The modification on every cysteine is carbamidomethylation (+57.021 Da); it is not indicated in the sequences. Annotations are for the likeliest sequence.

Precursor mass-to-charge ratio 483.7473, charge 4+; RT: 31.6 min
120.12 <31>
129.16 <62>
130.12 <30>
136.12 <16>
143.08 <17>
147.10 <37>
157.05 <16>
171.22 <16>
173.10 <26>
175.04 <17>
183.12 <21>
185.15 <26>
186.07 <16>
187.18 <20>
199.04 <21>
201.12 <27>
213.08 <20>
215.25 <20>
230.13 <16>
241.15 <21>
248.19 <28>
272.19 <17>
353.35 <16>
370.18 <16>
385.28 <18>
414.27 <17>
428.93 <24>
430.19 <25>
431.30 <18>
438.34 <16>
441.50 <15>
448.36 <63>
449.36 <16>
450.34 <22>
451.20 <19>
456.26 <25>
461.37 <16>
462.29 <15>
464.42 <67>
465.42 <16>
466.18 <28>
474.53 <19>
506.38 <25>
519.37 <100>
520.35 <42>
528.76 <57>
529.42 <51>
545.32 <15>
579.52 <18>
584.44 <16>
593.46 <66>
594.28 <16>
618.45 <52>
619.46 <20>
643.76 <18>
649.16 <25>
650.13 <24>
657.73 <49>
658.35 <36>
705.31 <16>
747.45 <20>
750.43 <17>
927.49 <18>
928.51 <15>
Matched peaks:
y1: 147.10
y2: 248.19
y4: 448.36
y5: 519.37
y6: 618.45
y7: 747.45
b8^2: 428.93
b9: 927.49
b9^2: 464.42
b10^2: 528.76
b11^2: 593.46
b12^2: 657.73
y1-H2O: 129.16
b2-NH3: 183.12
b11-H2O^2: 584.44
y4 13C: 449.36
y5 13C: 520.35
y6 13C: 619.46
Best match: KANERADAAEEEVASLTK, probability 99%
Modifications: none | Molecular formula: C79H134N24O32 | Mass error: +0.3 ppm | Share of listed intensity explained: 44% | Backbone bonds with an ion: 9 of 17 | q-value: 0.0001 | Protein: Tropomyosin (A0A913Y901) | Protein positions: 31-48 | Taxon: Exaiptasia diaphana | Precursor neutral mass: 1930.960 Da | Order taken from the database: K1-A8, S15-L16

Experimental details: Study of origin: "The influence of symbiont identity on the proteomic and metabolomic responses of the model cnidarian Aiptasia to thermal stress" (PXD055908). Biological source: Exaiptasia diaphana. Sample details: material: host tissue fraction (symbionts removed). Enzyme used for proteolysis: trypsin. Mass spectrometer Orbitrap Fusion Lumos, fragmentation HCD. Expect fragment mass errors of up to 0.5 m/z.